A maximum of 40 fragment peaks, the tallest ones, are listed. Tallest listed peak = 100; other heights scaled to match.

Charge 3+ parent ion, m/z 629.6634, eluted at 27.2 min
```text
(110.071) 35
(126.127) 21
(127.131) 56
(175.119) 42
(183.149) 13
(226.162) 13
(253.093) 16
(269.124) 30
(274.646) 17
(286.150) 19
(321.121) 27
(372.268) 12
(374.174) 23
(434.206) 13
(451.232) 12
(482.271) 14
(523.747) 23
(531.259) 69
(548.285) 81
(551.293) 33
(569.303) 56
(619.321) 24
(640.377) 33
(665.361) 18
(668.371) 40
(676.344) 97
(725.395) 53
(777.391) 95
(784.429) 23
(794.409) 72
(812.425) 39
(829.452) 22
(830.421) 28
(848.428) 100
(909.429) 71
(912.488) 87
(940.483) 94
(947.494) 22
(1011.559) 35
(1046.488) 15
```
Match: ERPVSVGSQVATGAPLM(+31.99)R (85%)
Formula: C78H135N25O27S
Calculated mass: 1885.9680 Da
Matched intensity: 78%
Measured neutral mass: 1885.968 Da
Order taken from the database: E1-R2, P3-V4, L16-M17
Peak assignments:
```text
(110.071) 35 <none>
(126.127) 21 <none>
(127.131) 56 <none>
(175.119) 42 <y1>
(183.149) 13 <none>
(226.162) 13 <none>
(253.093) 16 <none>
(269.124) 30 <b2-NH3>
(274.646) 17 <y4^2+>
(286.150) 19 <b2>
(321.121) 27 <y2-NH3>
(372.268) 12 <none>
(374.174) 23 <int PLM(+31.99)>
(434.206) 13 <y3-NH3>
(451.232) 12 <y3>
(482.271) 14 <b4>
(523.747) 23 <none>
(531.259) 69 <y4-NH3>
(548.285) 81 <y4>
(551.293) 33 <b5-H2O>
(569.303) 56 <b5>
(619.321) 24 <y5>
(640.377) 33 <a6>
(665.361) 18 <none>
(668.371) 40 <b6>
(676.344) 97 <y6>
(725.395) 53 <b7>
(777.391) 95 <y7>
(784.429) 23 <a8>
(794.409) 72 <b8-H2O>
(812.425) 39 <b8>
(829.452) 22 <none>
(830.421) 28 <y8-H2O>
(848.428) 100 <y8>
(909.429) 71 <none>
(912.488) 87 <a9>
(940.483) 94 <b9>
(947.494) 22 <y9>
(1011.559) 35 <none>
(1046.488) 15 <none>
```

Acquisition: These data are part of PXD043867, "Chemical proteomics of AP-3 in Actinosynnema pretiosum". Species: Actinosynnema pretiosum. The sample: strain: ATCC 31280; material: mycelium cell lysate; genotype: wild type; extract: photoaffinity probe pull-down, streptavidin enrichment; tmt mix: dead-YNE control probe (126) and QG-YNE AP-3 probe (127). The digesting enzyme was trypsin. Run on Orbitrap Fusion Lumos, fragmented with HCD.